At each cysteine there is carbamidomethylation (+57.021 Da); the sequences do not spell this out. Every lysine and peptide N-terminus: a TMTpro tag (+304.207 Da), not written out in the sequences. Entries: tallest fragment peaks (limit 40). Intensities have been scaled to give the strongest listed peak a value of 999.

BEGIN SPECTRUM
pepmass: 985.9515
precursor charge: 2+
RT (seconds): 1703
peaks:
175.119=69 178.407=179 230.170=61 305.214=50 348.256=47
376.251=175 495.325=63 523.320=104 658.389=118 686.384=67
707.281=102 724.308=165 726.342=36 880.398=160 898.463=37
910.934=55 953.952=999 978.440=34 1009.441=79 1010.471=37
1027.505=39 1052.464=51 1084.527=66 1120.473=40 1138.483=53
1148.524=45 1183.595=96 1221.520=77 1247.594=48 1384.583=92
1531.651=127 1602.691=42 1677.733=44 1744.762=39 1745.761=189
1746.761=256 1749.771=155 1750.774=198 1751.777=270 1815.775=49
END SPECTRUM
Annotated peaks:
175.119: y1
724.308: y5
880.398: y7
1009.441: y8
1138.483: y9
376.251: b1
523.320: b2
686.384: b3
1148.524: b7
1247.594: b8
707.281: y5-NH3
1120.473: y9-H2O
1221.520: y10-CH4SO
1384.583: y11-CH4SO
1531.651: y12-CH4SO
898.463: b5-CH4SO
1027.505: b6-CH4SO
1084.527: b7-CH4SO
1183.595: b8-CH4SO
348.256: a1
495.325: a2
658.389: a3
953.952: precursor-CH4SO++
305.214: cleaved tag
Suggested sequence: AFYM(+15.99)EEGVPYCER (99%)
Elemental formula: C81[13C]7H128N18[15N]2O27S2
Theoretical neutral mass: 1969.8875 Da
Precursor mass error: +0.5 ppm
Matched intensity: 63%
Cleavages seen: 9 of 12
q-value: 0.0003
Protein match: PDZ and LIM domain protein 7 (PDLIM7, Q9NR12)
Position in protein: 378-390
Precursor neutral mass: 1969.888 Da
Stretches of unproven order: P9-E12

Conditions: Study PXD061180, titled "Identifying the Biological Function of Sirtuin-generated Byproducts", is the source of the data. The sample comes from Homo sapiens. Experimental condition: strain: HCT116; material: cell lysate; extract: soluble fraction after 48-58 °C heat gradient; multiplexed treatments: water control, O-acetyl-ADP-ribose, ADP-ribose, nicotinamide, NAD, AMP (1 mM each). The peptides result from digestion with trypsin. Fragmentation: HCD; instrument: Orbitrap Fusion Lumos.